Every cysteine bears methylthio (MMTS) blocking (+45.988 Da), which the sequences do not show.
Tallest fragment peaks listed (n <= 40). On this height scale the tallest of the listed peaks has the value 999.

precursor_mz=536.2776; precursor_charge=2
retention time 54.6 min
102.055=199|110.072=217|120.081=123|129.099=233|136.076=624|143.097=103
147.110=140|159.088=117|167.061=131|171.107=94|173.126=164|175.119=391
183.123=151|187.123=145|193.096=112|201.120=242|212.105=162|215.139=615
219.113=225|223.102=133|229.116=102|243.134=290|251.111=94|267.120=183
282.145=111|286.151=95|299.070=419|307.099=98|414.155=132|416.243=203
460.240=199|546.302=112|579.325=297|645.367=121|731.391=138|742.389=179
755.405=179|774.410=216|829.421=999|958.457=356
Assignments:
imm(E)	102.055
imm(Y)	136.076
y1	175.119
a2	215.139
b2	243.134
y2-NH3	286.151
y4	579.325
y5	742.389
y6	829.421
y7	958.457
Proposed peptide: LESYYIQR
Estimated probability: 99%
PTMs: none | Molecular formula: C49H74N12O15 | Calculated monoisotopic mass: 1070.5397 Da | Precursor error: +0.9 ppm | Matched intensity: 46% | Residues whose order the peaks leave open: Y5-Q7

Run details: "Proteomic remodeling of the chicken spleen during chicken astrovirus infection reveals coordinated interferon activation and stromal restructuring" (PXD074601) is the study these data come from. Material from Gallus gallus was analysed. The sample: strain: specific-pathogen-free White Leghorn; material: spleen; time: 4 days post-infection. Protease used: trypsin. Recorded on Q Exactive.